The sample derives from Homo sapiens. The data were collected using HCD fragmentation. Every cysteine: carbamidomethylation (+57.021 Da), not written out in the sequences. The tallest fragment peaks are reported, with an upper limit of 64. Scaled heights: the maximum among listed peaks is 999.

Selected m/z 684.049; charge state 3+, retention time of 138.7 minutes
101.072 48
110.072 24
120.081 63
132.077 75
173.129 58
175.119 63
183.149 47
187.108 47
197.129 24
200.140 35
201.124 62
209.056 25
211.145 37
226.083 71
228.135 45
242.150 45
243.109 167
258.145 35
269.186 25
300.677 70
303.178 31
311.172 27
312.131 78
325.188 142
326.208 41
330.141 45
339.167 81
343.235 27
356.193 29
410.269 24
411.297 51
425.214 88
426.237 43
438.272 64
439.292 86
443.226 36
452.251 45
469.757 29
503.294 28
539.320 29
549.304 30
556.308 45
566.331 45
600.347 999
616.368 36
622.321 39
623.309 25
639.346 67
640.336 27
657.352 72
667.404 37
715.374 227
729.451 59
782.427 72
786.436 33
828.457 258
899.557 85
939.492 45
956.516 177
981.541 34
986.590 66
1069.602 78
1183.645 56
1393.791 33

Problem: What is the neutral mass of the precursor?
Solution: The value is 2049.125 Da, the product of (m/z − 1.00728) and 3.

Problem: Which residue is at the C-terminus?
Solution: R, that is, arginine.

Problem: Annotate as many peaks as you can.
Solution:
175.119 → y1
303.178 → y2
503.294 → y4
600.347 → y5
300.677 → y5²⁺
715.374 → y6
828.457 → y7
956.516 → y8
1069.602 → y9
1183.645 → y10
1393.791 → y12
243.109 → b2
330.141 → b3
443.226 → b4
556.308 → b5
657.352 → b6
981.541 → b9
939.492 → y8-NH3
469.757 → y8-H2O²⁺
226.083 → b2-NH3
312.131 → b3-H2O
425.214 → b4-H2O
639.346 → b6-H2O
640.336 → b6-NH3
173.129 → int SL-CO
183.149 → int PL-CO
200.140 → int LN-CO
201.124 → int SL
211.145 → int PL
228.135 → int LN
242.150 → int LQ
325.188 → int PLN
356.193 → int NLQ
426.237 → int TPLN
438.272 → int PLNL
566.331 → int PLNLQ
101.072 → imm(Q)

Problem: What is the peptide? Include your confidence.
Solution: NQSLLTPLNLQIDPSIQR, confident, 99%

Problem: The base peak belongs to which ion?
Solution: m/z 600.347 represents y5, namely the last 5 residues (PSIQR), charge 1+.

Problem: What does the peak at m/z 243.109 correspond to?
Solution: That peak, m/z 243.109, is b2: the first 2 residues (NQ), charge 1+.